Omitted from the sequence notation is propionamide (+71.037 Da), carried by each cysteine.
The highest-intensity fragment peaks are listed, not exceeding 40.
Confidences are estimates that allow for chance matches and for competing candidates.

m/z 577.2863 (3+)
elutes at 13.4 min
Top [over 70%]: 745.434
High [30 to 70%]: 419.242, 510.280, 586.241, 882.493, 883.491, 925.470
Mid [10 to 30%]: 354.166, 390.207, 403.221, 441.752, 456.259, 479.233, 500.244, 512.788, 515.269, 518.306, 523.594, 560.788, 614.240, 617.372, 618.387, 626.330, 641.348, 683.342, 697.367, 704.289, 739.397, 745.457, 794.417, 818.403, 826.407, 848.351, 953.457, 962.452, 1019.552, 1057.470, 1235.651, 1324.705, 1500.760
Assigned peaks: 419.242: y(3); 518.306: y(4); 617.372: y(5); 745.434: y(6); 882.493: y(7); 441.752: y(7)^2; 1019.552: y(8); 510.280: y(8)^2; 1324.705: y(11); 614.240: b(6); 848.351: b(8); 586.241: a(6)
Potential peptides:
#1 SGSCAHPHHQVVPFR | 0.99
Modifications: only the fixed ones; Elemental formula: C75H112N26O20S; Backbone bonds with an ion: 8 of 14; Protein: Amyloid beta precursor like protein 1 (APLP1, P51693); Species: Homo sapiens; Residues whose order the peaks leave open: S1-C4, A5-H6, P13-R15

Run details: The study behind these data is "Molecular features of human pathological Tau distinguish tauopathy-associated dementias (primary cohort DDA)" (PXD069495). The sample was prepared from Homo sapiens. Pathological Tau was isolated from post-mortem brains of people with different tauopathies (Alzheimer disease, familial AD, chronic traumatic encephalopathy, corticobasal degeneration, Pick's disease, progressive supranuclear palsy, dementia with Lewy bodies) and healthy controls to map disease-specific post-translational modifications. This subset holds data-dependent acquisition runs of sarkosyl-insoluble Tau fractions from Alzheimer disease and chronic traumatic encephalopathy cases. The sample: material: cerebral cortex; clinical group: chronic traumatic encephalopathy; extract: sarkosyl-insoluble fraction. Protease used: trypsin. The mass spectrometer used for acquisition was timsTOF Pro.